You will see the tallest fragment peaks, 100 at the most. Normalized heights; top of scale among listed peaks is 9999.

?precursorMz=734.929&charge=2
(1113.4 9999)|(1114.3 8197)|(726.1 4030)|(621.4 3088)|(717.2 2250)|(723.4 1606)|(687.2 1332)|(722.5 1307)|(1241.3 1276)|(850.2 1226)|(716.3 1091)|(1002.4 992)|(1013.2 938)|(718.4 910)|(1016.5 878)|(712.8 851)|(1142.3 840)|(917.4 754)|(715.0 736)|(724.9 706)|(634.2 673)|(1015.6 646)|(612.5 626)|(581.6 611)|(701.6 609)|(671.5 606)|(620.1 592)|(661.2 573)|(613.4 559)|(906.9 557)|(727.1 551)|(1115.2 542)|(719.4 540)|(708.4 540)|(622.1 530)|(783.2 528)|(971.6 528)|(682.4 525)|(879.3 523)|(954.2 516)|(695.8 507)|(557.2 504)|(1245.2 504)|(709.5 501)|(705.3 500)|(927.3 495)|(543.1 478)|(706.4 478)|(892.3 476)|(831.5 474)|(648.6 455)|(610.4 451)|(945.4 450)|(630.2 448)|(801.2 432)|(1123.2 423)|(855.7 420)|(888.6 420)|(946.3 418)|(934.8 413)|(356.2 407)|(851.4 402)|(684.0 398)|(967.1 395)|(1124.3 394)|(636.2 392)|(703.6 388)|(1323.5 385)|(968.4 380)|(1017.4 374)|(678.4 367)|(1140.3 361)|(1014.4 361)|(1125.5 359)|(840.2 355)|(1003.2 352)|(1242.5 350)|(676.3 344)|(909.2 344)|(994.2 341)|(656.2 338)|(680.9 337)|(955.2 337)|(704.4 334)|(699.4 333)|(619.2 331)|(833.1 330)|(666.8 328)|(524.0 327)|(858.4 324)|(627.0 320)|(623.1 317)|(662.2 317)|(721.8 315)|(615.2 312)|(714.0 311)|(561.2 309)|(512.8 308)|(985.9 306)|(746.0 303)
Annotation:
- 620.1: y6
- 945.4: y9
- 1016.5: y10
- 1113.4: y11
- 1241.3: y12
- 356.2: b3
- 716.3: y7-NH3
- 621.4: y12++ or b6
- 726.1: precursor-H2O++
- 1017.4: y10 13C
- 1114.3: y11 13C
- 1242.5: y12 13C
Top hit: NLKPAPDIFLAAAK 95%
Modified residues: none | Elemental formula: C69H113N17O18 | Theoretical neutral mass: 1467.8449 Da | Bond coverage: 5 of 13 | Source protein: Uncharacterized protein (KP509_06G023000, A0A8T2UM29) | Position in protein: 230-243

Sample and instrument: Biological source: Ceratopteris richardii. Recorded for this sample: run type: fraction series; material: frond extract; extract: native extract, size exclusion chromatography. The proteins were cleaved with trypsin. Mass spectrometer: Orbitrap Fusion. Low-resolution MS/MS; allow 0.5 m/z on fragment masses.